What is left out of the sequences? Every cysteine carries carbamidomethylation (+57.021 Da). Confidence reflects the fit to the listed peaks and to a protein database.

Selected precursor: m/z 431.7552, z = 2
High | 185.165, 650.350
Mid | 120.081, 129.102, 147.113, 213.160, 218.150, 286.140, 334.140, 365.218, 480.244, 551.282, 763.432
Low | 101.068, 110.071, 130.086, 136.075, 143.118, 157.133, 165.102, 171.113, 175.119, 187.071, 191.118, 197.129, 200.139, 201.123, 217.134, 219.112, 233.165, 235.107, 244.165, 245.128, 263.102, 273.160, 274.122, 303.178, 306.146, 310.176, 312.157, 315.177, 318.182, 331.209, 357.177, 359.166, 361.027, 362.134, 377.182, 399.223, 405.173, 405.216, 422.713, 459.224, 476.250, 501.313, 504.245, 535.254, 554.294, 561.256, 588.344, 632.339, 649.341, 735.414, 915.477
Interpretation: VIVADFAK (0.99)
Modified residues: none
Elemental formula: C41H67N9O11
Calculated mass: 861.4960 Da
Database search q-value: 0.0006
From protein: Phosphotransferase (g.34410, A0A1B6GD76)
Measured neutral mass: 861.496 Da
What each peak is: 185.17 -> a2, 650.35 -> y6, 551.28 -> y5, 286.14 -> int(VAD), 365.22 -> y3, 213.16 -> b2, 218.15 -> y2, 334.14 -> int(ADF), 120.08 -> immonium F, 480.24 -> y4, 147.11 -> y1, 763.43 -> y7, 129.10 -> y1-H2O, 405.17 -> int(ADFA), 171.11 -> int(VA), 263.10 -> int(DF), 235.11 -> int(DF-CO), 201.12 -> y2-NH3, 130.09 -> y1-NH3, 200.14 -> y2-H2O, 219.11 -> int(FA), 143.12 -> int(VA-CO), 191.12 -> int(FA-CO), 399.22 -> int(IVAD), 632.34 -> y6-H2O, 187.07 -> int(AD)

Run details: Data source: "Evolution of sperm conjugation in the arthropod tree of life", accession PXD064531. Sample details: organism: Cuerna striata; material: spermatostyles (pooled from several males); extract: SDS-PAGE gel slice, in-gel tryptic digest; fraction: gel slice 2. The protein sample was treated with trypsin for digestion. Mass spectrometer: Orbitrap Fusion Lumos.